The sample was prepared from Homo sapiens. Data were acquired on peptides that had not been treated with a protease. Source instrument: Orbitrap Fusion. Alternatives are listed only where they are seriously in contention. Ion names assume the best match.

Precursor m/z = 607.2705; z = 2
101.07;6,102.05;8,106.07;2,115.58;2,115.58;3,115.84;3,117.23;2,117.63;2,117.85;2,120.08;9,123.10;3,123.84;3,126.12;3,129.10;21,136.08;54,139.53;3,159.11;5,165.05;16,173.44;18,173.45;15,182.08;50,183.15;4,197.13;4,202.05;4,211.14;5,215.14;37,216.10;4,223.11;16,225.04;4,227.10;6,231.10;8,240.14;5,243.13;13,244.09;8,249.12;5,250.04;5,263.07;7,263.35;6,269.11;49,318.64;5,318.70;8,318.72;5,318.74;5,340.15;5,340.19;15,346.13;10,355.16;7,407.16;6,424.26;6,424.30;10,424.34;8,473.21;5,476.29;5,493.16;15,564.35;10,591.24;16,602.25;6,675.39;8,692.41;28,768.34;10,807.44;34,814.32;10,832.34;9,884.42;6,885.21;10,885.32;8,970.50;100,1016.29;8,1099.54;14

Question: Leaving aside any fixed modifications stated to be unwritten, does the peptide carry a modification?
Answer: Yes, record oxidation on M4.

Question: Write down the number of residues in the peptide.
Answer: Its length is 10 residues.

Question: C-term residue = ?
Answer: Tyrosine, written Y.

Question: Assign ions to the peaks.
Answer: 102.05 is imm E | 136.08 is imm Y | 182.08 is y1 | 231.10 is b2 | 269.11 is y2 | 340.19 is internal PLE | 346.13 is b3 | 473.21 is internal DM[+15.9949]PL | 493.16 is b4 | 768.34 is b7-64 | 814.32 is b7-18 | 832.34 is b7

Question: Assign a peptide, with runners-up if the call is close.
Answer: TEDM[+15.9949]PLEISY (high)
Probably co-isolated: LEYDQIRYI, charge 2, m/z 606.82; its peaks: 243.13 is b2 | 564.35 is y4 | 692.41 is y5 | 807.44 is y6 | 970.50 is y7 | 1099.54 is y8